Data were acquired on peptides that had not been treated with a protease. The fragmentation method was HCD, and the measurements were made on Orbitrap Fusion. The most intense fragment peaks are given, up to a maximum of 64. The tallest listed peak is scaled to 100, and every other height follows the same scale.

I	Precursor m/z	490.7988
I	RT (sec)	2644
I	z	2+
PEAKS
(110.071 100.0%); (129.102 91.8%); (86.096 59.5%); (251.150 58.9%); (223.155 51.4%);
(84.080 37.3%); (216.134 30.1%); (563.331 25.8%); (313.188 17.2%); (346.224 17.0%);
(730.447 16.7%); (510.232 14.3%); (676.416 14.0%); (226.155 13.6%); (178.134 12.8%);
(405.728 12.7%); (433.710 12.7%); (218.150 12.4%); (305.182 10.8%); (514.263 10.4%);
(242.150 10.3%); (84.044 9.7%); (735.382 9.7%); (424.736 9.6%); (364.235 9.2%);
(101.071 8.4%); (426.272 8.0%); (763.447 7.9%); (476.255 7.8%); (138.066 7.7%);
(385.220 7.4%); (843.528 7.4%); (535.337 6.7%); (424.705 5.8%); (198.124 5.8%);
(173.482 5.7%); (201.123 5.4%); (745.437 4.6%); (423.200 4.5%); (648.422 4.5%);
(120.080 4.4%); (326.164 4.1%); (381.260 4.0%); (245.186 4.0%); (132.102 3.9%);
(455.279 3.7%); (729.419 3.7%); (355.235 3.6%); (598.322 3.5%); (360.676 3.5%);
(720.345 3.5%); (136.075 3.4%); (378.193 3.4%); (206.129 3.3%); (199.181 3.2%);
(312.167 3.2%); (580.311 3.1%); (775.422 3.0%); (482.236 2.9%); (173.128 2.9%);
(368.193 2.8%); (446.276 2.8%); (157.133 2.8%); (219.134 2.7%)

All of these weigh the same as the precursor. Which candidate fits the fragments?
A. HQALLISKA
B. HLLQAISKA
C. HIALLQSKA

Chosen: B (HLLQAISKA). Totals of matched b and y ions: 7 for A, 10 for B and 8 for C.

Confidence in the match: 0.99
Fragment annotation: Q-NH3 immonium (84.044), K-NH3 immonium (84.080), L/I immonium (86.096), Q immonium (101.071), H immonium (110.071), SK-H2O internal (198.124), y2-NH3 (201.123), SK internal (216.134), y2 (218.150), a2 (223.155), LQ internal (242.150), b2 (251.150), y3 (305.182), LQA internal (313.188), b3-H2O (346.224), LLQ internal (355.235), b3 (364.235), LLQA internal (426.272), b8++ (446.276), a5 (535.337), b5 (563.331), a6 (648.422), b6 (676.416), y7 (730.447), b7-H2O (745.437), b7 (763.447), y8 (843.528)